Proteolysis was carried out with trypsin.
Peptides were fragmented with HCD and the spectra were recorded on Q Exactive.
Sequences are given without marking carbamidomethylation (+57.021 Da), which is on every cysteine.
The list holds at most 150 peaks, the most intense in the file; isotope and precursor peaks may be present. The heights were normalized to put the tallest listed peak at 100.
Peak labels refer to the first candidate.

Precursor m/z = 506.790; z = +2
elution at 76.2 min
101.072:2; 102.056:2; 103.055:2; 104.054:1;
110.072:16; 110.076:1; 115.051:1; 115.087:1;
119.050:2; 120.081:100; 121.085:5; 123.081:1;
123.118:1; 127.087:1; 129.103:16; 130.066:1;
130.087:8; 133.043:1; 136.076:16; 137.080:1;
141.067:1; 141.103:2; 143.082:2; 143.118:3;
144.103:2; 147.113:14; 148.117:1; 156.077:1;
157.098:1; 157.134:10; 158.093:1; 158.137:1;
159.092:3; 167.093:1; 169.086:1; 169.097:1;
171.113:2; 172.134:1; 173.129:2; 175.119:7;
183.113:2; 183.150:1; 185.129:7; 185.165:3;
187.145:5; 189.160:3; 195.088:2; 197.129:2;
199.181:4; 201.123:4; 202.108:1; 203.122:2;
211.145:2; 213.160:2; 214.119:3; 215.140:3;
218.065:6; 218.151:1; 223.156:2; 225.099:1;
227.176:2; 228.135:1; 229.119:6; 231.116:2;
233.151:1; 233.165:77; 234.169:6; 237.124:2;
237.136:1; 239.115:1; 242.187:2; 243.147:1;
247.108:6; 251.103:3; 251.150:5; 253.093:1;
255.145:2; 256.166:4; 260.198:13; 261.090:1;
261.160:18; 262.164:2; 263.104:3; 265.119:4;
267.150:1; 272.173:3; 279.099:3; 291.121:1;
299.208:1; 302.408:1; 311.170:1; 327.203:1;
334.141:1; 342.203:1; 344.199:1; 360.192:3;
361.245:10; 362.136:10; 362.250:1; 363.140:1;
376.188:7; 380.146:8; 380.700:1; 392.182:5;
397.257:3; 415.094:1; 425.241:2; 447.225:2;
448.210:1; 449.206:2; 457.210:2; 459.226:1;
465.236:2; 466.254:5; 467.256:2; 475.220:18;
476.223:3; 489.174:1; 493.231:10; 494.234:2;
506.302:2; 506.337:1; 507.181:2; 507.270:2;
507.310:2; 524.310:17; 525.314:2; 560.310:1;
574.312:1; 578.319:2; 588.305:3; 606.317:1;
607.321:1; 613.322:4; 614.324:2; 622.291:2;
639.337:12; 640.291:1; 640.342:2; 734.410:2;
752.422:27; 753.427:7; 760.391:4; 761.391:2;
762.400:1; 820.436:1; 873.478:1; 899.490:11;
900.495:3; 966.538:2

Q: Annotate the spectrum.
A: y1+ (147.113), y2+ (260.198), y3+ (361.245), y4+ (524.310), y5+ (639.337), y6+ (752.422), y7+ (899.490), b2+ (261.160), y1-H2O+ (129.103), y1-NH3+ (130.087), y2-H2O+ (242.187), y4-H2O+ (506.302), y5-H2O++ (311.170), y6-H2O+ (734.410), b2-H2O+ (243.147), a2+ (233.165), internal TI-CO (187.145), internal TI-H2O (197.129), internal LD-CO (201.123), internal TI (215.140), internal LD (229.119), internal YT-CO (237.124), internal YT-H2O (247.108), internal DY-CO (251.103), internal YT (265.119), internal DY (279.099), internal DYT-H2O (362.136), internal FLD (376.188), internal DYT (380.146), internal LDY (392.182), internal LDYT (493.231), imm F (120.081), imm Y (136.076), imm F M+1 (121.085), imm Y M+1 (137.080), y1+ M+1 (148.117), a2+ M+1 (234.169), b2+ M+1 (262.164), y3+ M+1 (362.250), internal DYT-H2O M+1 (363.140), internal LDYT M+1 (494.234), y4+ M+1 (525.314), y5+ M+1 (640.342), y6+ M+1 (753.427), y7+ M+1 (900.495)

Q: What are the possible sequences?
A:
* LFLDYTIK	almost certain

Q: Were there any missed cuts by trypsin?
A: None were missed.

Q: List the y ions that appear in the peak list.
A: y1, y2, y3, y4, y5, y6 and y7.